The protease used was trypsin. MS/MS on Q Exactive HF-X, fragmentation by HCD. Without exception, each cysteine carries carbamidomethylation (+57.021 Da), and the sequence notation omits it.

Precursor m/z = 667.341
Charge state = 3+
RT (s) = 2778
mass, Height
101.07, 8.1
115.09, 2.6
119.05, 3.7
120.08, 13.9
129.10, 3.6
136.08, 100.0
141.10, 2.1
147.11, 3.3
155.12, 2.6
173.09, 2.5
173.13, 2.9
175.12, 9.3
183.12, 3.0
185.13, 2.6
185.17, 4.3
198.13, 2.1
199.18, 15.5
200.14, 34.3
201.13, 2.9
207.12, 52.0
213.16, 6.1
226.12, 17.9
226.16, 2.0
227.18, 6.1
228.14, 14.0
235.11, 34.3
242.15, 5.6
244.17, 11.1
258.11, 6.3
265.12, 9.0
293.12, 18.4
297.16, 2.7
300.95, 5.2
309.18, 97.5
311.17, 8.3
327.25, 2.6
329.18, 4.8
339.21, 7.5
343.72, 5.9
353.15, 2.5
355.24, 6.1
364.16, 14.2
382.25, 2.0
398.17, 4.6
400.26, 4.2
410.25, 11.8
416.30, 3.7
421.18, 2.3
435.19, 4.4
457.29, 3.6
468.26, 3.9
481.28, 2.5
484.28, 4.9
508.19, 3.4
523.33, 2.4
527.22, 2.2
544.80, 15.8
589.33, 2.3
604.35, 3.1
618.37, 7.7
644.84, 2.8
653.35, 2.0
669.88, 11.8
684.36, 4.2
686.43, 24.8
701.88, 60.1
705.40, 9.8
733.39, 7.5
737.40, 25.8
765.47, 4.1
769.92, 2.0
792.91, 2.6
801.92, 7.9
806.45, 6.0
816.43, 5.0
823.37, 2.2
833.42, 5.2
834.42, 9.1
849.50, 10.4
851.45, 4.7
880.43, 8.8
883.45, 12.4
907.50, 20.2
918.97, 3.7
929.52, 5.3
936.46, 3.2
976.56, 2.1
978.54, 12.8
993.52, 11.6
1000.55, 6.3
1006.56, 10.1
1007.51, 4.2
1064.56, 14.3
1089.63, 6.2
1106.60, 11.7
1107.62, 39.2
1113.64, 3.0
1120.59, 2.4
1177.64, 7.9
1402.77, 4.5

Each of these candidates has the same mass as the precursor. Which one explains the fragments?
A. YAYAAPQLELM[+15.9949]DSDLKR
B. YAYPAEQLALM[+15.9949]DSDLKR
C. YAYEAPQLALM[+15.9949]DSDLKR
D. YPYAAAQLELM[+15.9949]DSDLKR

C
The matched b and y ions number 12 for A, 18 for B, 20 for C and 8 for D.

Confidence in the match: 99%
Marked peaks:
175.12	y_1
416.30	y_3
618.37	y_5
733.39	y_6
880.43	y_7
993.52	y_8
1064.56	y_9
1177.64	y_10
589.33	y_10(2+)
653.35	y_11(2+)
701.88	y_12(2+)
737.40	y_13(2+)
801.92	y_14(2+)
883.45	y_15(2+)
918.97	y_16(2+)
235.11	b_2
398.17	b_3
527.22	b_4
936.46	b_8
1120.59	b_10
200.14	y_3-NH3(2+)
816.43	y_7-CH4SO
929.52	y_8-CH4SO
1000.55	y_9-CH4SO
1113.64	y_10-CH4SO
644.84	y_11-NH3(2+)
669.88	y_12-CH4SO(2+)
769.92	y_14-CH4SO(2+)
792.91	y_14-H2O(2+)
851.45	y_15-CH4SO(2+)
207.12	a_2
185.13	internal LA
198.13	internal PQ-CO
226.12	internal PQ
242.15	internal QL
265.12	internal YE-CO
293.12	internal YE
297.16	internal APQ
339.21	internal PQL
364.16	internal AYE
410.25	internal APQL
435.19	internal AYEA
101.07	Imm-Q
136.08	Imm-Y
Another precursor seems to contribute: NITVTTTFGPGVK/2 at m/z 667.88, with y_1 147.11, b_2 228.14, b_3 329.18, y_4 400.26, y_5 457.29, y_6 604.35, y_7 705.40, y_8 806.45, y_9 907.50, y_11 1107.62